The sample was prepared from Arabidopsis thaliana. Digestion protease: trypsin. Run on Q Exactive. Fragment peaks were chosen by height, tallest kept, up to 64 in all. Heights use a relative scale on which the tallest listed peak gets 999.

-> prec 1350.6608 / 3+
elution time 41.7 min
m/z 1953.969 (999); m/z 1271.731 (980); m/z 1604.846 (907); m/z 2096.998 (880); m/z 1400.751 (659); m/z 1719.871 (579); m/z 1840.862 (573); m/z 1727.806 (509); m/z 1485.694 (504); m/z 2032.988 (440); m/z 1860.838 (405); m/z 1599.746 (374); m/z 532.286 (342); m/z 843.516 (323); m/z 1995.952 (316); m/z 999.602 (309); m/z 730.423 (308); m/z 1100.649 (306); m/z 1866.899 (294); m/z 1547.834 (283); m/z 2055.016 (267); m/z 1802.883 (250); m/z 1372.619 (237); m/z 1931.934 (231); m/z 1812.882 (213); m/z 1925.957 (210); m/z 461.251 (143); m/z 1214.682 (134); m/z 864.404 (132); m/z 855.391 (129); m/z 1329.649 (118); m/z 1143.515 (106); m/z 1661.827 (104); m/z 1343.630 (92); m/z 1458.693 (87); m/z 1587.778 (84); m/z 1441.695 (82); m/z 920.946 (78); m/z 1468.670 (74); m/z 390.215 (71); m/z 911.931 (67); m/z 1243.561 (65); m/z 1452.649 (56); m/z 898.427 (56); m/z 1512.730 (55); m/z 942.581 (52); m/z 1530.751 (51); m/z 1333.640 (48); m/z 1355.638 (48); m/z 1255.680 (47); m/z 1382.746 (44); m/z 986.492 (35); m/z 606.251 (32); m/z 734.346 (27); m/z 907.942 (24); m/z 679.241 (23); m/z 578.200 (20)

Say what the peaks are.
m/z 390.215: y3 +TNR
m/z 461.251: y4 +A
m/z 532.286: y5 +A
m/z 730.423: y7 +VV
m/z 843.516: y8 +I
m/z 942.581: y9 +V
m/z 999.602: y10 +G
m/z 1100.649: y11 +T
m/z 1214.682: y12 +N
m/z 1271.731: y13 +G
m/z 1400.751: y14 +E
m/z 1547.834: y15 +F
m/z 1604.846: y16 +G
m/z 1719.871: y17 +D
m/z 1866.899: y18 +M(ox)
m/z 1995.952: y19 +E
m/z 2096.998: y20 +T
m/z 1143.515: b12
m/z 1372.619: b14 +QT
m/z 1485.694: b15 +L
m/z 1599.746: b16 +N
m/z 1727.806: b17 +Q
m/z 864.404: b17(2+)
m/z 1840.862: b18 +L
m/z 920.946: b18(2+)
m/z 1953.969: b19 +L
m/z 2055.016: b20 +T
m/z 1382.746: y14-H2O
m/z 1587.778: y29-H2O(2+)
m/z 1468.670: b15-NH3
m/z 734.346: b15-H2O(2+)
m/z 855.391: b17-H2O(2+)
m/z 911.931: b18-H2O(2+)
m/z 1243.561: b24-NH3(2+)
m/z 1812.882: a18

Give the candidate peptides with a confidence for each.
1. GTGIGGGNDEREQTLNQLLTEM(ox)DGFEGNTGVIVVAATNR, almost certain, 99%

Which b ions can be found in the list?
b12, b14, b15, b16, b17, b18, b19 and b20.

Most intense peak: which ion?
m/z 1953.969 is assigned as b19, that is, the first 19 residues (GTGIGGGNDEREQTLNQLL), charge 1+.

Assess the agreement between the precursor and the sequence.
Taking 1350.6538 as the calculated m/z, the error equals +5.2 ppm.

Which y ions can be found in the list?
y3, y4, y5, y7, y8, y9, y10, y11, y12, y13, y14, y15, y16, y17, y18, y19 and y20.